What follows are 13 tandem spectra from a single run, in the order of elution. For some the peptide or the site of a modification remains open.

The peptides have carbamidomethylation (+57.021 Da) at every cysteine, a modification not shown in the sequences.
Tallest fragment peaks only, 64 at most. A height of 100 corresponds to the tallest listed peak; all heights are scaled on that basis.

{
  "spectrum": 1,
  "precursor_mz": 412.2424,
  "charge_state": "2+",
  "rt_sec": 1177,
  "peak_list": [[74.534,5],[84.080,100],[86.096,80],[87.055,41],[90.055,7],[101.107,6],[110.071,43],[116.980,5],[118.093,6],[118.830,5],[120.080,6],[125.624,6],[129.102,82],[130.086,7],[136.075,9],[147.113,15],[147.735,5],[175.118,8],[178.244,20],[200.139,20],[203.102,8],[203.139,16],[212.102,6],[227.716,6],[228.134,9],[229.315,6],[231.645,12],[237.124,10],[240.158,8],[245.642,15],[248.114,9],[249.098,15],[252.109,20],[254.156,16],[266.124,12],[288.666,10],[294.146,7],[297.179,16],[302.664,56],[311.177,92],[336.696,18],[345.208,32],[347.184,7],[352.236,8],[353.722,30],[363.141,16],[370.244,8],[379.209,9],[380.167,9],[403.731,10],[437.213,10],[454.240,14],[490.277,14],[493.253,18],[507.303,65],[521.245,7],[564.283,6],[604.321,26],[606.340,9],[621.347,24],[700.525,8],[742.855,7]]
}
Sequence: LQHNLAK
Match confidence: 30%
Runners-up: none
Identified fragments: 84.080 [imm K-NH3], 86.096 [imm L/I], 87.055 [imm N], 101.107 [imm K], 110.071 [imm H], 129.102 [y1-H2O], 130.086 [y1-NH3], 147.113 [y1], 200.139 [y2-H2O], 347.184 [y6-NH3(2+)], 379.209 [b3], 403.731 [precursor-NH3(2+)], 493.253 [b4], 606.340 [b5]

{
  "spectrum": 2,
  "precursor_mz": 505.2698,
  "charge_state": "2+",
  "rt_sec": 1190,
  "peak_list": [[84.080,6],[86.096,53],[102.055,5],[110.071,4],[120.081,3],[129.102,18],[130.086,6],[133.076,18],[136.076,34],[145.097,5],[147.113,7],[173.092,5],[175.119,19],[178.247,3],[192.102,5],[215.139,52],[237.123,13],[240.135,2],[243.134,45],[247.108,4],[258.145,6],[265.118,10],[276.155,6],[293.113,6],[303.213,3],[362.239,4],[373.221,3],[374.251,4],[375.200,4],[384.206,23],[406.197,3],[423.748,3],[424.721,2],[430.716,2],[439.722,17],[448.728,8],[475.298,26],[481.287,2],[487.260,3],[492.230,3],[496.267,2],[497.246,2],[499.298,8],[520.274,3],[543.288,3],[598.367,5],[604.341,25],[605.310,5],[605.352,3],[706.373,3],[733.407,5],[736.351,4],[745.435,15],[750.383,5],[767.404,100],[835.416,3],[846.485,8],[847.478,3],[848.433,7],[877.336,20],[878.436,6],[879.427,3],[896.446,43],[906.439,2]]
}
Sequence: LEYVDKSR
Match confidence: 55%
Runners-up: none
Identified fragments: 84.080 [imm K-NH3], 86.096 [imm L/I], 102.055 [imm E], 136.076 [imm Y], 175.119 [y1], 215.139 [a2], 243.134 [b2], 265.118 [internal EY-CO], 293.113 [internal EY], 373.221 [y3-NH3], 375.200 [y6-H2O(2+)], 384.206 [y6(2+)], 406.197 [b3], 439.722 [y7-H2O(2+)], 448.728 [y7(2+)], 487.260 [b4-H2O], 496.267 [precursor-H2O(2+)], 604.341 [y5], 750.383 [y6-NH3], 767.404 [y6], 835.416 [b7], 878.436 [y7-H2O], 879.427 [y7-NH3], 896.446 [y7]
Likely co-fragmented peptide: YDKLTDEK (2+, m/z 506.25): 147.113 [y1], 276.155 [y2], 492.230 [y4], 520.274 [b4], 605.310 [y5], 733.407 [y6], 736.351 [b6], 848.433 [y7]

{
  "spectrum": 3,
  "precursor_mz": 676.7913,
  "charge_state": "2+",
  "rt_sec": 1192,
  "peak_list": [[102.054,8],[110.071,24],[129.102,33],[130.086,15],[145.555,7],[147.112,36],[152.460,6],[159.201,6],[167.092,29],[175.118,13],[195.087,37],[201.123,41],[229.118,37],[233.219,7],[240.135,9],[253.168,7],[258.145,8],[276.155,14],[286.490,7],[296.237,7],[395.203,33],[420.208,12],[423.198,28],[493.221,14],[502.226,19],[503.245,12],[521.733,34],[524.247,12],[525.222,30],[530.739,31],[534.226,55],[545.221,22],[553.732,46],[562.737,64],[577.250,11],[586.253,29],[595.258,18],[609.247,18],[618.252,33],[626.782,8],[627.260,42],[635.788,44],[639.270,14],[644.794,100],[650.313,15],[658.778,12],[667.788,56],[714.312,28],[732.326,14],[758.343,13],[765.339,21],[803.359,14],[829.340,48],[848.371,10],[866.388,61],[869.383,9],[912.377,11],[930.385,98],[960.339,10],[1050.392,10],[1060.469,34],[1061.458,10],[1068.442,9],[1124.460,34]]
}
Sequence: no reliable match

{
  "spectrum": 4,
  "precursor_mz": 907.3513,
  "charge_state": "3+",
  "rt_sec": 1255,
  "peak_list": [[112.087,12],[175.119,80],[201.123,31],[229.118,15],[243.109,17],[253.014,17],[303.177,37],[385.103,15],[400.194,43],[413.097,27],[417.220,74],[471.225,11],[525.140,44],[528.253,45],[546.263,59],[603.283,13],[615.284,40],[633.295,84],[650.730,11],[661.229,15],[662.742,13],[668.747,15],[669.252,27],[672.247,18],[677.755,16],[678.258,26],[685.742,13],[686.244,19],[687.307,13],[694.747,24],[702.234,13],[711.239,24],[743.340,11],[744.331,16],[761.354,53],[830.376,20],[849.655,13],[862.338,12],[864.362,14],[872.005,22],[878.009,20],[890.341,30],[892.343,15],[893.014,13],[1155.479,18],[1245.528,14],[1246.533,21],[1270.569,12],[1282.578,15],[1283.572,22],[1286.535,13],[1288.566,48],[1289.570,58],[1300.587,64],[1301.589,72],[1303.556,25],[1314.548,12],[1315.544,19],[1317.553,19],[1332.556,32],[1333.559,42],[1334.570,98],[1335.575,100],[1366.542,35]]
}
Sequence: none found

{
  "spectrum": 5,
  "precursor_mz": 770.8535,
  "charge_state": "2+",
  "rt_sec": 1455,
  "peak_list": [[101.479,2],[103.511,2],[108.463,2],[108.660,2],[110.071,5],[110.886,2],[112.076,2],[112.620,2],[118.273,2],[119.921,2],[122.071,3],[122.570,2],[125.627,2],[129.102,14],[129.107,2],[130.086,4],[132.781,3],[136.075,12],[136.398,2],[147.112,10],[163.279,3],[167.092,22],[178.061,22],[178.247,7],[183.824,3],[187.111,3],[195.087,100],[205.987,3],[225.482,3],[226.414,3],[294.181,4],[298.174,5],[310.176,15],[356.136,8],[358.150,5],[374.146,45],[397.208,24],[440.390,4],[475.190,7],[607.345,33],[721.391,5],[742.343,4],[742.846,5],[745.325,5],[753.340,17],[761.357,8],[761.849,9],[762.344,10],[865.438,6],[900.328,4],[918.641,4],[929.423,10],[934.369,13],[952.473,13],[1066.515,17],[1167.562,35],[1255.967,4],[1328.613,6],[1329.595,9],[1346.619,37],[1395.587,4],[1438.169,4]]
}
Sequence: not identified

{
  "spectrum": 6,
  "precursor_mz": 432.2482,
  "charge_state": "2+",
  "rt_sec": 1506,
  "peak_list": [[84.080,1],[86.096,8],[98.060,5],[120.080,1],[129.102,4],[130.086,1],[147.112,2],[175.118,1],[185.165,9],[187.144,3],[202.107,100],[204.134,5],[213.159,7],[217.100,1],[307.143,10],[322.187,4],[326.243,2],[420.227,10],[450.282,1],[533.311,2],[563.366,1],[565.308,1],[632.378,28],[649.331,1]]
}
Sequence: no reliable match

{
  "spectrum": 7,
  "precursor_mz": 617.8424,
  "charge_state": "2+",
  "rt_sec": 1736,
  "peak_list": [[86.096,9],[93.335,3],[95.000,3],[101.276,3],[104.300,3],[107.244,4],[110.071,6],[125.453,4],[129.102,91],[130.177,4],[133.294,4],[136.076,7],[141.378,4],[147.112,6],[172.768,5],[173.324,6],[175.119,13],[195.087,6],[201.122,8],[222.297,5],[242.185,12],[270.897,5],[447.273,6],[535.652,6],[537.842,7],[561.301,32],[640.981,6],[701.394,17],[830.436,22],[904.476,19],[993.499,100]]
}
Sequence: not identified

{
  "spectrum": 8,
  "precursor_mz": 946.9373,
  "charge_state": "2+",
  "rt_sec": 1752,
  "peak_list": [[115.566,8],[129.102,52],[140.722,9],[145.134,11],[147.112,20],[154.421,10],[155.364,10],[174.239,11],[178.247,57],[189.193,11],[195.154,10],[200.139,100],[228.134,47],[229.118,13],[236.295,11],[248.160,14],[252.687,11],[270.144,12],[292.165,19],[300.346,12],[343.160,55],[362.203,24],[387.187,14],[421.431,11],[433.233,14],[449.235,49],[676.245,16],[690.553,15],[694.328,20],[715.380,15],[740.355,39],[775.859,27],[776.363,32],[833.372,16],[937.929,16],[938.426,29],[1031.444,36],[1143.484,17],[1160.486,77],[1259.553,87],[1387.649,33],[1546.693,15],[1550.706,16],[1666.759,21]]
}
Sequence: no peptide assigned

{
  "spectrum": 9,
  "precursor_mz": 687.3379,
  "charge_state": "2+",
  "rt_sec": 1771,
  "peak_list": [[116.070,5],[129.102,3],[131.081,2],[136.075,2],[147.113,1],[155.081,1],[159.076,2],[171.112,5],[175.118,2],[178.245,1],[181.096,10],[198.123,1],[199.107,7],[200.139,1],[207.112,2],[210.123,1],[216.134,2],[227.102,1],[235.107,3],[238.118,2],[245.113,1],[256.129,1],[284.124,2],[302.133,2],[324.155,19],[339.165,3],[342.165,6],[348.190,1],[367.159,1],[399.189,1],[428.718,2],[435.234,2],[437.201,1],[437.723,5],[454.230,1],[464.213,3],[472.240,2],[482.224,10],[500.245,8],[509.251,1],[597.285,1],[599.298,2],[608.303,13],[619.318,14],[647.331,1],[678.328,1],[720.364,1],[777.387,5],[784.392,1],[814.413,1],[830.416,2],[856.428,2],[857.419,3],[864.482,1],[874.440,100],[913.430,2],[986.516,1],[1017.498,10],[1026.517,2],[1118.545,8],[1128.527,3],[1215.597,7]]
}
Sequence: unidentified

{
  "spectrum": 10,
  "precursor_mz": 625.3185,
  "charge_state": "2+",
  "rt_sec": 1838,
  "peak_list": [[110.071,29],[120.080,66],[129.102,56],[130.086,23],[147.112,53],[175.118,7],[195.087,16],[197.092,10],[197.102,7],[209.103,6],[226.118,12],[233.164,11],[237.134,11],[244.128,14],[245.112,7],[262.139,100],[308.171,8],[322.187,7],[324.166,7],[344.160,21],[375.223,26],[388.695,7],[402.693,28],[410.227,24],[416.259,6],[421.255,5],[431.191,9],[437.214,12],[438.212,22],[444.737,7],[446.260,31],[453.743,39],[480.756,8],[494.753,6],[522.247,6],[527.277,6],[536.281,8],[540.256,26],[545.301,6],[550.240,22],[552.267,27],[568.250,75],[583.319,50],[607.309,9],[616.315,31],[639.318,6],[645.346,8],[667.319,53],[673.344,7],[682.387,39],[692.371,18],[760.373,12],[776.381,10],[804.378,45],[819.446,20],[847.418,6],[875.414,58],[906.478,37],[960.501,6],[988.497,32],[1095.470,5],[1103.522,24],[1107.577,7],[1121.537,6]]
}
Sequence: unknown

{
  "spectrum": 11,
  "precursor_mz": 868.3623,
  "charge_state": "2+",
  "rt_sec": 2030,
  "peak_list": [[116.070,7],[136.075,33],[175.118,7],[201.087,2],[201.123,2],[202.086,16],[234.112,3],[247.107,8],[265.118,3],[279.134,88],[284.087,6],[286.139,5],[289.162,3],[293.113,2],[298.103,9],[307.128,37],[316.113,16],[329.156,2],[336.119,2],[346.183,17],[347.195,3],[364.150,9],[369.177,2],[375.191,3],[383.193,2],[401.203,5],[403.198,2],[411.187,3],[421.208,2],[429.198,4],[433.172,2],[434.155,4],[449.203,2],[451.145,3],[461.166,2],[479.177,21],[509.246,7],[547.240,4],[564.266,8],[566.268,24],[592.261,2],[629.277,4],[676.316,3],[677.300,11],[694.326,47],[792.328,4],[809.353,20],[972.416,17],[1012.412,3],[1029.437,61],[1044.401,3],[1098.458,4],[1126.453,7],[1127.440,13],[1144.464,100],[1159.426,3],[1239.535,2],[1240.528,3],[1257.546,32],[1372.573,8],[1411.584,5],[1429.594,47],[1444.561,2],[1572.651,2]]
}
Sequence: no peptide assigned

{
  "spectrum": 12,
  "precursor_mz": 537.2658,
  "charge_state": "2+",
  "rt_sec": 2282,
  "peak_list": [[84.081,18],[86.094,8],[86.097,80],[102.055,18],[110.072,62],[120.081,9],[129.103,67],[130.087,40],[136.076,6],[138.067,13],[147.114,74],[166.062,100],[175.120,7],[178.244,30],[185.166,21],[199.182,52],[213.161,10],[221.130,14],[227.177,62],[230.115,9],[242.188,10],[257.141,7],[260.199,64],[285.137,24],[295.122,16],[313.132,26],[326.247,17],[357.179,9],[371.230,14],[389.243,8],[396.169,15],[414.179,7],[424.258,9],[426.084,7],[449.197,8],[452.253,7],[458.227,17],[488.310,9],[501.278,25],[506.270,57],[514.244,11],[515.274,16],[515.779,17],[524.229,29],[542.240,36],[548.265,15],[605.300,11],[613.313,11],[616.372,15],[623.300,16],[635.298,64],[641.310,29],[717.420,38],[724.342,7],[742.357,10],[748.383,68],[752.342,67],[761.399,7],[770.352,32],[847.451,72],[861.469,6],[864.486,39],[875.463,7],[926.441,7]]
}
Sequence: unknown

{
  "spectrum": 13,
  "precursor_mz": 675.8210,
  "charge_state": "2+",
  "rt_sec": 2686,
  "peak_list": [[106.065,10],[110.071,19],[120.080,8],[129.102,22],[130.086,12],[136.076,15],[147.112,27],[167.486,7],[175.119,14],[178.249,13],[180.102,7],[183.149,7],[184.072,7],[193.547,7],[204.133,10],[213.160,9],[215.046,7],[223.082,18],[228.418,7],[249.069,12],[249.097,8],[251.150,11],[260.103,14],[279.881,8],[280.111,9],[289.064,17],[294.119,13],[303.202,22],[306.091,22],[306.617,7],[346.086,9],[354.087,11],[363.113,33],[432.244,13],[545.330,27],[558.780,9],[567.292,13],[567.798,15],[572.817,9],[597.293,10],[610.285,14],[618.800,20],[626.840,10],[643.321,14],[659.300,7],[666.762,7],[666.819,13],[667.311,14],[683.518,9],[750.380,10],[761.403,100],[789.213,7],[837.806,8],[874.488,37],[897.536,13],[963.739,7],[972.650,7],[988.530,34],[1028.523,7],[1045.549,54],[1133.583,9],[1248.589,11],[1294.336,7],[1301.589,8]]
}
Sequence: none found

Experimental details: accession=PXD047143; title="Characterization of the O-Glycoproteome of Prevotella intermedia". Derived from Prevotella intermedia ATCC 25611 = DSM 20706. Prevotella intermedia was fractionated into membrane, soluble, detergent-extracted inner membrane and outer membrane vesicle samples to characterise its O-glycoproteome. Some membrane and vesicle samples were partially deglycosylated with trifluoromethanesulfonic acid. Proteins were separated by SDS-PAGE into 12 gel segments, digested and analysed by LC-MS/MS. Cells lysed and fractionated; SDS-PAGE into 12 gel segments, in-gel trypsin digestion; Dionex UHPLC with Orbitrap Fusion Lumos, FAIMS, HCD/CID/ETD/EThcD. Experimental condition: strain: ATCC 25611. Enzymatic digestion was performed using trypsin. Instrument used: Orbitrap Fusion Lumos.